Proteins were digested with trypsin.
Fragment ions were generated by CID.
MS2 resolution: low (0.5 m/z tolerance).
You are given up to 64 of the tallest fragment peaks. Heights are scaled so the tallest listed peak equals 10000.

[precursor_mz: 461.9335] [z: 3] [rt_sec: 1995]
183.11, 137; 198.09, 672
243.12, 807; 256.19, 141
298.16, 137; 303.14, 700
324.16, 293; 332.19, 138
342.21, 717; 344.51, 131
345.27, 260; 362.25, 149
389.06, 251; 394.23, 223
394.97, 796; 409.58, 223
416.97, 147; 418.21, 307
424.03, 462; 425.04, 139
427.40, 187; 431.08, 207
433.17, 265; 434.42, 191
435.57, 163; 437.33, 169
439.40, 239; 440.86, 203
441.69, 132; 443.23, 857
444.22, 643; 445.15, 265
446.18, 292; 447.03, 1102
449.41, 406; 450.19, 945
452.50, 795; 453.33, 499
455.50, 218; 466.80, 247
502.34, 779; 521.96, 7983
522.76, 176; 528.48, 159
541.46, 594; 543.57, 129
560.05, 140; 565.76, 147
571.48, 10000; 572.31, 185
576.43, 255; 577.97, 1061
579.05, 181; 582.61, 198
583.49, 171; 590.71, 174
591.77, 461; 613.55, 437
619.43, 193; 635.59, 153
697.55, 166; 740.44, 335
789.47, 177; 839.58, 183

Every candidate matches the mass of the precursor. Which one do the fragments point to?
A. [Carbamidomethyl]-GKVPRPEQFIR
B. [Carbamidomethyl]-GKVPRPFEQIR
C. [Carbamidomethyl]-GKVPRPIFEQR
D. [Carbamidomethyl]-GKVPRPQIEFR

Result: C, [Carbamidomethyl]-GKVPRPIFEQR. Matches among the b and y ions: 10 for A, 10 for B, 12 for C and 10 for D.

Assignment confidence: 85%
Assigned peaks: 243.12 -> b2, 303.14 -> y2, 324.16 -> b3-H2O, 342.21 -> b3, 439.40 -> b4, 521.96 -> y8^2, 541.46 -> b9^2, 571.48 -> y9^2